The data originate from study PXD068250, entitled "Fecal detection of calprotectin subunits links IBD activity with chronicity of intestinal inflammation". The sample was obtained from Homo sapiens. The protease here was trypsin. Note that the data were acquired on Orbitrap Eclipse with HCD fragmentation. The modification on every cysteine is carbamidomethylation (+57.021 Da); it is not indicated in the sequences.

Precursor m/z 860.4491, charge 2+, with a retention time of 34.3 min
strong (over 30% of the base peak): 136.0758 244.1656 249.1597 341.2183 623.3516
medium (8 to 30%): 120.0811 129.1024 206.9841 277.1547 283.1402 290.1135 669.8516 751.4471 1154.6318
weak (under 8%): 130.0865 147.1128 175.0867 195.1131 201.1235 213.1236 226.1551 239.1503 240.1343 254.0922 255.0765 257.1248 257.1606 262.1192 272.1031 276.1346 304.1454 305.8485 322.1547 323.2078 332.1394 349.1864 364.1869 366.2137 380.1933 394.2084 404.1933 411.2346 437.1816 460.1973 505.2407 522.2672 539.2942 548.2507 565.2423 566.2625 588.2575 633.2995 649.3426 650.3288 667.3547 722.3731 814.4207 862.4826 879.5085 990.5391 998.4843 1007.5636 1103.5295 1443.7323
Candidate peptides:
#1 YLSWYQQKPGQPPK (99%)
Mods: none | Calculated monoisotopic mass: 1718.8780 Da | Mass error: +3.3 ppm | Intensity explained: 71% | Bonds covered: 9 of 13 | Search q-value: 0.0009 | Specificity: one end was not made by the enzyme | Order not shown by the fragments: Y1-L2, W4-Y5, P9-Q11
Assigned peaks: y1-H2O+ 129.10 | y1-NH3+ 130.09 | Imm-Y 136.08 | y1+ 147.11 | internal PP 195.11 | internal LS 201.12 | y2-H2O+ 226.16 | y2+ 244.17 | a2+ 249.16 | internal QQ 257.12 | internal QK 257.16 | b2+ 277.15 | internal PGQ 283.14 | y3-H2O+ 323.21 | y3+ 341.22 | b3+ 364.19 | internal PGQP 380.19 | internal QKPG 411.23 | internal SWY 437.18 | internal SWYQ 565.24 | y6+ 623.35 | y12++ 722.37 | y7+ 751.45 | y8-NH3+ 862.48 | y8+ 879.51 | y9-NH3+ 990.54 | y9+ 1007.56 | y12+ 1443.73